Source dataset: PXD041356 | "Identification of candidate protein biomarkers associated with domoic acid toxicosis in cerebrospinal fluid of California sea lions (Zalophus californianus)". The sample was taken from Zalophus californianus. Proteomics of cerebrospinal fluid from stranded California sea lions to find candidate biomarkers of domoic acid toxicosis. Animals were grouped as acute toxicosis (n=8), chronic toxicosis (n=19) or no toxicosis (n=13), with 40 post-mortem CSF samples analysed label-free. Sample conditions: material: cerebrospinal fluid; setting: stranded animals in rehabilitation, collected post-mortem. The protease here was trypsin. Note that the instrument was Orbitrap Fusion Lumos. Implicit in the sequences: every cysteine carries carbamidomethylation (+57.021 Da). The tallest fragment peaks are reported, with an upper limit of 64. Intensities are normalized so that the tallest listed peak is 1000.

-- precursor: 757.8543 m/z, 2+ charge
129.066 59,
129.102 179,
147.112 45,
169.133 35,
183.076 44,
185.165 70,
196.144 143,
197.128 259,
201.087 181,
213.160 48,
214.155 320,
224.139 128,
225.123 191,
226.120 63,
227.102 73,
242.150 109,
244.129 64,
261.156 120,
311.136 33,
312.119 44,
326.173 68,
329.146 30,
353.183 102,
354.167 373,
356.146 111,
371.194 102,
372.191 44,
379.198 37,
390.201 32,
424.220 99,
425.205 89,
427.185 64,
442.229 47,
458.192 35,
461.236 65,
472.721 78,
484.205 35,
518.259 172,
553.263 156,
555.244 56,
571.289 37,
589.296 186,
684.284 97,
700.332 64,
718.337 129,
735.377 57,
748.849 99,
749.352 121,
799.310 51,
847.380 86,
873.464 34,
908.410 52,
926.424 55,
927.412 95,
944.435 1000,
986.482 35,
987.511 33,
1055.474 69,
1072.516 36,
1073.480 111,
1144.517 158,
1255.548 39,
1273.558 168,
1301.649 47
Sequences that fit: {"QLEAEPEEAGAENK": "confident"}
Formula: C62H99N17O27
Mass error: +2.9 ppm
Bonds covered: 12 of 13
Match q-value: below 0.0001
From protein: Lon protease homolog, mitochondrial (LONP1, A0A6J2CCJ2)
Residues whose order the peaks leave open: Q1-L2
Peak annotations:
129.066 59 "int AG",
129.102 179 "y1-H2O",
147.112 45 "y1",
169.133 35 "unknown",
183.076 44 "int EA-H2O",
185.165 70 "unknown",
196.144 143 "unknown",
197.128 259 "unknown",
201.087 181 "int EA",
213.160 48 "unknown",
214.155 320 "a2",
224.139 128 "b2-H2O",
225.123 191 "b2-NH3",
226.120 63 "unknown",
227.102 73 "int EP",
242.150 109 "b2",
244.129 64 "y2-NH3",
261.156 120 "y2",
311.136 33 "unknown",
312.119 44 "unknown",
326.173 68 "unknown",
329.146 30 "int EAGA",
353.183 102 "b3-H2O",
354.167 373 "b3-NH3",
356.146 111 "int EPE",
371.194 102 "b3",
372.191 44 "y3-H2O",
379.198 37 "unknown",
390.201 32 "y3",
424.220 99 "b4-H2O",
425.205 89 "b4-NH3",
427.185 64 "int EAEP",
442.229 47 "b4",
458.192 35 "unknown",
461.236 65 "y4",
472.721 78 "y9²⁺",
484.205 35 "int PEEAG",
518.259 172 "y5",
553.263 156 "b5-H2O",
555.244 56 "int PEEAGA",
571.289 37 "y6-H2O",
589.296 186 "y6",
684.284 97 "unknown",
700.332 64 "y7-H2O",
718.337 129 "y7",
735.377 57 "unknown",
748.849 99 "precursor-H2O²⁺",
749.352 121 "precursor-NH3²⁺",
799.310 51 "unknown",
847.380 86 "y8",
873.464 34 "unknown",
908.410 52 "b8-H2O",
926.424 55 "b8",
927.412 95 "y9-NH3",
944.435 1000 "y9",
986.482 35 "unknown",
987.511 33 "unknown",
1055.474 69 "y10-H2O",
1072.516 36 "unknown",
1073.480 111 "y10",
1144.517 158 "y11",
1255.548 39 "y12-H2O",
1273.558 168 "y12",
1301.649 47 "unknown"